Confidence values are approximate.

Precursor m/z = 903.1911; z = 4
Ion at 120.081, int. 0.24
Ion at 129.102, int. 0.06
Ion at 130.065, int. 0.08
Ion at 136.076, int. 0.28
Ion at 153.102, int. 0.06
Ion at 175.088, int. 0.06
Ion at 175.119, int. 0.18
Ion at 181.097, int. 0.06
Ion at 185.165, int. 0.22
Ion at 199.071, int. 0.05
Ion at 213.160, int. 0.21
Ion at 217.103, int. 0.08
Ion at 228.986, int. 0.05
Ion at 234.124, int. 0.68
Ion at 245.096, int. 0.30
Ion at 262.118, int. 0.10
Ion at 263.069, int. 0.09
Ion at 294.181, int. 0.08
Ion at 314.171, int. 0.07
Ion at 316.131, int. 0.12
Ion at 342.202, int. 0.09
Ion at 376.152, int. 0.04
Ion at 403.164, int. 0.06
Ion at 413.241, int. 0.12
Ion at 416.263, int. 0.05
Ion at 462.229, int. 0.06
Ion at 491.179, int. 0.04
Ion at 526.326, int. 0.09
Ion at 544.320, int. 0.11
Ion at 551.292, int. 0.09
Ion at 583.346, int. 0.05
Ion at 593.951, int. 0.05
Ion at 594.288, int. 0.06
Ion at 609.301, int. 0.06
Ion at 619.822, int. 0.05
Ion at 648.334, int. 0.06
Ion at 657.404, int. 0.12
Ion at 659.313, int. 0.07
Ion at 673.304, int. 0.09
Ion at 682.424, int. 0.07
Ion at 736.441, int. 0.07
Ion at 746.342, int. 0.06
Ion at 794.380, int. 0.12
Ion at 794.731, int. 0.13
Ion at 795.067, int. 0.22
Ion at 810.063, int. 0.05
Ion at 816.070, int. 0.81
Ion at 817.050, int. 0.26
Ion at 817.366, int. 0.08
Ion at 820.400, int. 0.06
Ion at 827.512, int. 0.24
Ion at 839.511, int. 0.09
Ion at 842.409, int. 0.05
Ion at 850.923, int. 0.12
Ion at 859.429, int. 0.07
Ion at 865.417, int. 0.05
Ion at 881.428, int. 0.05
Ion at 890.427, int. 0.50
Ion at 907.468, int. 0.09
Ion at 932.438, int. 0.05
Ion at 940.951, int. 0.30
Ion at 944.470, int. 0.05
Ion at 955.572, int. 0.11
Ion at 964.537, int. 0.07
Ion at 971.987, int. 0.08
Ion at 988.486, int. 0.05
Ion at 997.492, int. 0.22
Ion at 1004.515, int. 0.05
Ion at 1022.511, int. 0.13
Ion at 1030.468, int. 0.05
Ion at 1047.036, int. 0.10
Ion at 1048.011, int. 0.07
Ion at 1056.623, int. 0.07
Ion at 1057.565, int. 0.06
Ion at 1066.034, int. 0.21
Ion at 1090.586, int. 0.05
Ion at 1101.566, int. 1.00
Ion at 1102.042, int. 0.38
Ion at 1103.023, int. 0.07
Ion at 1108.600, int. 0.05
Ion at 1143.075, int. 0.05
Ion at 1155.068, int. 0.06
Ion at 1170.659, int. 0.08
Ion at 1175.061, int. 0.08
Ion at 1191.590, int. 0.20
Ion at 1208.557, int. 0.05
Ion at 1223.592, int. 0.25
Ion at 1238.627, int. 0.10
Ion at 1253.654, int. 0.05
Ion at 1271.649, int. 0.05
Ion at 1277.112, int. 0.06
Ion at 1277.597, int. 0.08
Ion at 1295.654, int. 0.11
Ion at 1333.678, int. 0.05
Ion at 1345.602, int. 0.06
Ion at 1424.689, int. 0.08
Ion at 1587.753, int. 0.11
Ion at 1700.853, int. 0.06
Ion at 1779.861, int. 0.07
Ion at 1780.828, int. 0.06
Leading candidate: VLEALGVDM(+15.99)IDESEVLTPADEEHHINKWEFK
Certainty: very high
Mods: oxidation on M9; Formula: C160H245N39O54S; Mass error: +0.2 ppm; Matched intensity: 36%; Bond coverage: 18 of 30; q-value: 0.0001; Order not fixed by the main ion series: V1-L2, D8-M9, D11-E12, S13-E14, P18-E22, I25-K27, W28-E29, F30-K31
Annotation: y8 = 1101.566 | y14++ = 890.427 | y15++ = 940.951 | imm(F) = 120.081 | a2 = 185.165 | y16++ = 997.492 | b2 = 213.160 | b4 = 413.241 | y17++ = 1047.036 | y9 = 1238.627 | b5 = 526.326 | y8++ = 551.292 | b3 = 342.202 | y2 = 294.181 | y7 = 964.537 | b7 = 682.424 | y18-NH3++ = 1103.023 | y14 = 1779.861 | internal LEA = 314.171 | y14+++ M+1 = 594.288 | y19++ = 1155.068 | b10 = 1057.565 | y1-H2O = 129.102 | y21++ = 1277.112 | y4 = 609.301 | b9 = 944.470 | y9++ = 619.822 | y16-H2O++ = 988.486 | b6 = 583.346 | y14+++ = 593.951 | y15-NH3++ = 932.438 | y14-H2O++ = 881.428 | internal DM(+15.99)I = 376.152 | internal DM(+15.99)ID = 491.179

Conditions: Conditions of this sample: organism: Metallosphaera javensis; material: whole cells; treatment: none (host monoculture). For digestion, trypsin was used. Tandem mass spectra were obtained on Orbitrap Exploris 480 by means of HCD fragmentation.